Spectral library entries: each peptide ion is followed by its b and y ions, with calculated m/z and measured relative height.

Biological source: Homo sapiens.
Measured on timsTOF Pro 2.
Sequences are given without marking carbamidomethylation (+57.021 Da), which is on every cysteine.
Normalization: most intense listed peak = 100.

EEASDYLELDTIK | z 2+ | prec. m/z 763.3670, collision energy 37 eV
259.092; 32.54 <b(2)>
260.197; 9.89 <y(2)>
330.130; 23.84 <b(3)>
361.245; 20.50 <y(3)>
417.162; 26.10 <b(4)>
476.271; 23.49 <y(4)>
532.189; 8.22 <b(5)>
589.356; 72.12 <y(5)>
695.252; 13.23 <b(6)>
718.398; 100.00 <y(6)>
808.336; 8.94 <b(7)>
831.482; 98.83 <y(7)>
937.379; 3.70 <b(8)>
994.546; 58.64 <y(8)>
1050.463; 14.42 <b(9)>
1109.573; 13.94 <y(9)>
1165.490; 12.27 <b(10)>
1196.604; 27.17 <y(10)>
1266.537; 3.10 <b(11)>
1267.642; 22.89 <y(11)>
1396.684; 6.56 <y(12)>

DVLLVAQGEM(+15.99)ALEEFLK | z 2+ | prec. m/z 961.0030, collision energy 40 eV
328.187; 38.13 <b(3)>
441.271; 62.70 <b(4)>
536.308; 100.00 <y(4)>
540.339; 60.16 <b(5)>
611.376; 50.00 <b(6)>
665.350; 47.46 <y(5)>
739.435; 51.71 <b(7)>
778.435; 20.34 <y(6)>
796.456; 64.40 <b(8)>
849.472; 47.46 <y(7)>
925.499; 9.32 <b(9)>
1182.571; 43.21 <y(10)>
1256.656; 44.07 <b(12)>
1310.630; 33.06 <y(11)>
1381.667; 23.73 <y(12)>

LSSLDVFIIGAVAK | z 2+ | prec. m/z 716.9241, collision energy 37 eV
218.150; 67.29 <y(2)>
288.155; 59.08 <b(3)>
388.255; 57.28 <y(4)>
401.239; 36.35 <b(4)>
445.277; 63.62 <y(5)>
516.266; 61.82 <b(5)>
558.361; 100.00 <y(6)>
671.445; 45.46 <y(7)>
762.403; 27.27 <b(7)>
818.513; 79.98 <y(8)>
875.487; 59.08 <b(8)>
917.582; 61.82 <y(9)>
988.571; 39.09 <b(9)>
1032.609; 72.71 <y(10)>
1045.593; 30.91 <b(10)>
1145.693; 49.10 <y(11)>
1232.725; 34.55 <y(12)>

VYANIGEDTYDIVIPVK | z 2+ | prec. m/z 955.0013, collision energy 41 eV
246.181; 40.33 <y(2)>
263.139; 46.51 <b(2)>
334.176; 31.69 <b(3)>
343.234; 100.00 <y(3)>
448.219; 38.67 <b(4)>
456.318; 16.46 <y(4)>
555.386; 26.76 <y(5)>
561.303; 18.10 <b(5)>
618.325; 9.47 <b(6)>
668.471; 12.76 <y(6)>
747.367; 11.52 <b(7)>
783.497; 23.46 <y(7)>
862.394; 17.29 <b(8)>
946.561; 13.57 <y(8)>
1047.609; 9.88 <y(9)>
1162.635; 32.52 <y(10)>
1241.532; 23.46 <b(11)>
1291.678; 21.40 <y(11)>
1348.699; 17.29 <y(12)>
1453.685; 22.22 <b(13)>
1461.784; 21.81 <y(13)>
1566.769; 4.11 <b(14)>
1575.826; 11.11 <y(14)>